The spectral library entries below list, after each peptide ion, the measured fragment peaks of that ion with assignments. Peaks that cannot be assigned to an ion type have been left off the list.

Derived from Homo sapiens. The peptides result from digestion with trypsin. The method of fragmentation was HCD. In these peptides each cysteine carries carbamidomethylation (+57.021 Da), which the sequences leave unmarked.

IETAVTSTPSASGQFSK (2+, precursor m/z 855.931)
129.102,"3"[y1-H2O+] 145.097,"2"[internal TA-CO] 173.092,"11"[internal TA] 215.138,"12"[a2+] 234.145,"3"[y2+] 243.134,"32"[b2+] 272.160,"10"[internal TAV] 284.124,"3"[internal ETA-H2O]
302.135,"8"[internal ETA] 326.170,"13"[b3-H2O+] 344.181,"16"[b3+] 373.206,"11"[internal TAVT] 381.212,"4"[y3+] 397.208,"19"[b4-H2O+] 401.203,"15"[internal ETAV] 415.217,"17"[b4+]
486.292,"4"[a5+] 496.277,"4"[b5-H2O+] 514.283,"8"[b5+] 528.237,"4"[internal PSASGQ] 566.293,"8"[y5+] 597.321,"7"[b6-H2O+] 653.322,"16"[y6+] 724.356,"4"[y7+]
785.407,"3"[b8-H2O+] 811.395,"3"[y8+] 846.923,"3"[prec-H2O++] 908.446,"100"[y9+] 1009.493,"26"[y10+] 1078.513,"3"[y11-H2O+] 1096.521,"39"[y11+] 1179.572,"4"[y12-H2O+]
1197.573,"69"[y12+] 1296.638,"21"[y13+]
How sure: 0.99

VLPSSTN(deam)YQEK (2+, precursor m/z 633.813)
129.102,"3"[y1-H2O+] 130.086,"2"[y1-NH3+] 147.112,"3"[y1+] 157.097,"9"[internal PS-CO] 167.081,"2"[internal PS-H2O] 185.092,"10"[internal PS] 185.164,"27"[a2+] 213.159,"10"[b2+]
258.144,"3"[y2-H2O+] 276.154,"3"[y2+] 404.212,"2"[y3+] 426.688,"2"[y7-H2O++] 488.198,"5"[internal PSSTN(deam)] 518.731,"6"[y9-H2O++] 527.736,"100"[y9++] 567.276,"10"[y4+]
584.279,"3"[y10++] 682.298,"6"[y5+] 783.348,"6"[y6+] 852.373,"2"[y7-H2O+] 870.381,"25"[y7+] 939.403,"2"[y8-H2O+] 957.412,"35"[y8+] 1036.457,"2"[y9-H2O+]
1054.465,"47"[y9+]
How sure: 0.99